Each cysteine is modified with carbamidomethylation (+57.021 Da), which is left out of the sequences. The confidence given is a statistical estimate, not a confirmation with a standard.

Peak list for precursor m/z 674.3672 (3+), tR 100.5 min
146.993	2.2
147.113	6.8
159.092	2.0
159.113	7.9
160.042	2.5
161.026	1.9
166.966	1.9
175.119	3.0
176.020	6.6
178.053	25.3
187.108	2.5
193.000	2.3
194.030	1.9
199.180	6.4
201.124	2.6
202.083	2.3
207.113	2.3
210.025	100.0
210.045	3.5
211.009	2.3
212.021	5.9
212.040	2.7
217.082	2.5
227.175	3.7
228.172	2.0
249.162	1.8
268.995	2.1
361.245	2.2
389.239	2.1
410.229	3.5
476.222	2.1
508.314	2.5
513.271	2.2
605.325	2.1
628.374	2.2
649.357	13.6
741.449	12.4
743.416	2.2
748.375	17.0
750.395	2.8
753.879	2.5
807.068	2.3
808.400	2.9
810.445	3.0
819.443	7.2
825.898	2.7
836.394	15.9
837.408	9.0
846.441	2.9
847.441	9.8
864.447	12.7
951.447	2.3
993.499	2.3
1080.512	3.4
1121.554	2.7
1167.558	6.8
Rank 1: VKETGLLLSSENTPYLEK [0.99]
Mods: none | Precursor mass error: +3.4 ppm | Bond coverage: 11 of 17 | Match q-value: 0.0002
Peak assignments: 147.113 is y1, 389.239 is y3, 649.357 is y5, 750.395 is y6, 864.447 is y7, 993.499 is y8, 1080.512 is y9, 1167.558 is y10, 228.172 is b2, 628.374 is b6, 741.449 is b7, 846.441 is y7-H2O, 808.400 is b15-NH3 2+

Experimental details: The sample analysed here came from Arabidopsis thaliana. Sample details: strain: Col-0; material: flower buds. Proteolytic enzyme: trypsin. Spectra from Q Exactive.